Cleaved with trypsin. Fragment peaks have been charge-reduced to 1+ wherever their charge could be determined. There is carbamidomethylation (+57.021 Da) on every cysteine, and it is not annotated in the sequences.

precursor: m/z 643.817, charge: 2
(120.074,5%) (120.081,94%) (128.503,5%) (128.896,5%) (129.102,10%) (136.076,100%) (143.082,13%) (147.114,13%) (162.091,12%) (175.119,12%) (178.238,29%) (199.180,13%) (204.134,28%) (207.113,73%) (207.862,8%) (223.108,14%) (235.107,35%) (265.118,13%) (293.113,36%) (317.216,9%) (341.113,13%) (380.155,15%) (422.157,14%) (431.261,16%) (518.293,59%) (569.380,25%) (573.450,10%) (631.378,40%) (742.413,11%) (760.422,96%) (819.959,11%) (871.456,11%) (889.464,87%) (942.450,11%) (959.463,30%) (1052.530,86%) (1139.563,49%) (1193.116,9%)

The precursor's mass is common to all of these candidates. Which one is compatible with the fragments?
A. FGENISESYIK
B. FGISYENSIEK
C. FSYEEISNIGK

Chosen: C (FSYEEISNIGK).

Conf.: very high
Peak identities: 136.076 (imm. Y), 760.422 (y7), 120.081 (imm. F), 889.464 (y8), 1052.530 (y9), 207.113 (a2), 518.293 (y5), 1139.563 (y10), 631.378 (y6), 293.113 (int YE), 235.107 (b2), 204.134 (y2), 431.261 (y4), 422.157 (int YEE), 265.118 (int YE-CO), 147.114 (y1), 742.413 (y7-H2O), 871.456 (y8-H2O), 129.102 (y1-H2O), 317.216 (y3)